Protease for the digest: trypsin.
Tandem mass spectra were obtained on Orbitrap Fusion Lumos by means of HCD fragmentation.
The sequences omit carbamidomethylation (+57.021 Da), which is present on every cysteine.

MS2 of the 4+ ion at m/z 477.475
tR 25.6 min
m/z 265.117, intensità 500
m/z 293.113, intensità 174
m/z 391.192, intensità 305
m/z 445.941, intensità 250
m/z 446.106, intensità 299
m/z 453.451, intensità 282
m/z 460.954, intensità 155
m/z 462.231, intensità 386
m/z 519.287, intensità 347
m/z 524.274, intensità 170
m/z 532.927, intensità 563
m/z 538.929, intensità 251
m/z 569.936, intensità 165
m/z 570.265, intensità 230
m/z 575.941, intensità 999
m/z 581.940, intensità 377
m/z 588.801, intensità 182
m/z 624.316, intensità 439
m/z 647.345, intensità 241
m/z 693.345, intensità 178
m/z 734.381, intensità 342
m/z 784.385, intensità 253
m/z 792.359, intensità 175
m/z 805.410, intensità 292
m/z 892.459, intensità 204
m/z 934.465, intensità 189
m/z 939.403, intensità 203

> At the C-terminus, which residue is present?
R = arginine.

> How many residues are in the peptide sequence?
A total of 16 residues.

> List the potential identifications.
YEETHAELEASQKESR 0.99

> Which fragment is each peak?
a2 265.117, b2 293.113, y3 391.192, y12(3+) 462.231, y4 519.287, y9(2+) 524.274, y14(3+) 538.929, y15(3+) 581.940, y10(2+) 588.801, y11(2+) 624.316, y5 647.345, y6 734.381, y7 805.410, y8 934.465

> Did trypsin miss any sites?
Cleavage was missed after K13, for a total of 1.

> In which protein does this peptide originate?
Myosin-1 (Myh1, Q5SX40), residues 1467 to 1482.

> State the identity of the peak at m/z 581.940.
Peak at m/z 581.940, assigned y15(3+): the last 15 residues (EETHAELEASQKESR), charge 3+.

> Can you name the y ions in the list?
y3, y4, y5, y6, y7, y8, y9, y10, y11, y12, y14 and y15.